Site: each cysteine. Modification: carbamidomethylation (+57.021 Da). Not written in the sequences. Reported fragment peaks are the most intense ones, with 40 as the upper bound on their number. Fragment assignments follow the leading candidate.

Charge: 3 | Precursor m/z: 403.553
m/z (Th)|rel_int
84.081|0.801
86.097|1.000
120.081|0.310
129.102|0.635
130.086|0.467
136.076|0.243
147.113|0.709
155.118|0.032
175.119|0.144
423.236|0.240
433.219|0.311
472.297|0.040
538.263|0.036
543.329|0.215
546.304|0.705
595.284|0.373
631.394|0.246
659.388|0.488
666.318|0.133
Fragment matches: 175.119 y1; 423.236 y3; 538.263 y4; 595.284 y5; 666.318 y6; 472.297 b4; 543.329 b5; 84.081 imm(K-NH3); 86.097 imm(L/I); 120.081 imm(F)
Candidate peptides:
1) KVMLAAGDTFR - 0.99
Modifications: none; Formula: C53H89N15O15S; Theoretical neutral mass: 1207.6383 Da; Matched intensity: 46%; Backbone bonds with an ion: 6 of 10; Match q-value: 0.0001; Order not shown by the fragments: K1-L4, T9-F10

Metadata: Species: Pseudomonas putida KT2440. Experimental condition: strain: PaW85 (KT2440 isogenic); material: whole cells; genotype: wild type; medium: M9 glucose + casamino acids; time: mid-log phase. The sample was digested using trypsin. Tandem mass spectra were obtained on LTQ Orbitrap XL.